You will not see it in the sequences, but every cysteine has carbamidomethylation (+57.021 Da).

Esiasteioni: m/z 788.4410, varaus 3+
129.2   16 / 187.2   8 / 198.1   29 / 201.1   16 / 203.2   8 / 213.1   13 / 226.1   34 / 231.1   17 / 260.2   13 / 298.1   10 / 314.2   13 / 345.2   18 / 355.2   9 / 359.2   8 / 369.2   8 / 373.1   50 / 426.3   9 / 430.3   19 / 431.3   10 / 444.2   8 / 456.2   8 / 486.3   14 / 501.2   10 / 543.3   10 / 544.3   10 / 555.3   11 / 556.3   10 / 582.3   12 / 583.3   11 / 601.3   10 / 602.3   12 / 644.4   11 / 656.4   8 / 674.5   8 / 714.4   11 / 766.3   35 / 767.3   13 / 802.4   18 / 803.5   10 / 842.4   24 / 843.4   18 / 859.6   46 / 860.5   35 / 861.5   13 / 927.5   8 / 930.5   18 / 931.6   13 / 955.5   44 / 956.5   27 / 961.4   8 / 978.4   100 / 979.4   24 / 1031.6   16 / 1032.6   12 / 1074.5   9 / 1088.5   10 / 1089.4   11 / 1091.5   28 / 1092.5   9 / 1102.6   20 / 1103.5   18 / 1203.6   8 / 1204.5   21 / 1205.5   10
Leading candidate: KLLAETEGIFTETAGGTTIAVLK
Confidence in the match: very high, 99%
PTMs: none | Theoretical neutral mass: 2362.2995 Da | Mass error: +0.7 ppm | Explained intensity: 41% | Bonds covered: 18 of 22 | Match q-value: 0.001 | Measured neutral mass: 2362.301 Da | Residues whose order the peaks leave open: K1-L3, E7-G8, L22-K23
Peak assignments:
129.2   16 none / 187.2   8 none / 198.1   29 none / 201.1   16 none / 203.2   8 none / 213.1   13 none / 226.1   34 none / 231.1   17 none / 260.2   13 y_2 / 298.1   10 none / 314.2   13 none / 345.2   18 none / 355.2   9 b_3 / 359.2   8 y_3 / 369.2   8 none / 373.1   50 y_7(2+) / 426.3   9 b_4 / 430.3   19 y_4 / 431.3   10 none / 444.2   8 none / 456.2   8 none / 486.3   14 none / 501.2   10 none / 543.3   10 y_5 / 544.3   10 none / 555.3   11 b_5 / 556.3   10 none / 582.3   12 none / 583.3   11 none / 601.3   10 none / 602.3   12 b_11(2+) / 644.4   11 y_6 / 656.4   8 b_6 / 674.5   8 none / 714.4   11 none / 766.3   35 none / 767.3   13 none / 802.4   18 y_8 / 803.5   10 y_8+i / 842.4   24 b_8 / 843.4   18 none / 859.6   46 y_9 / 860.5   35 none / 861.5   13 none / 927.5   8 a_9 / 930.5   18 y_10 / 931.6   13 y_10+i / 955.5   44 b_9 / 956.5   27 b_9+i / 961.4   8 none / 978.4   100 none / 979.4   24 none / 1031.6   16 y_11 / 1032.6   12 y_11+i / 1074.5   9 a_10 / 1088.5   10 none / 1089.4   11 none / 1091.5   28 none / 1092.5   9 none / 1102.6   20 b_10 / 1103.5   18 b_10+i / 1203.6   8 b_11 / 1204.5   21 none / 1205.5   10 none

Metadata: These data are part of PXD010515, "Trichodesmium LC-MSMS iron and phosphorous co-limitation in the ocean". Species sampled: Trichodesmium erythraeum IMS101. Conditions of this sample: strain: IMS101. Digest: trypsin. The measurements were made on Orbitrap Fusion. Fragment masses are of low resolution, good to about 0.5 m/z.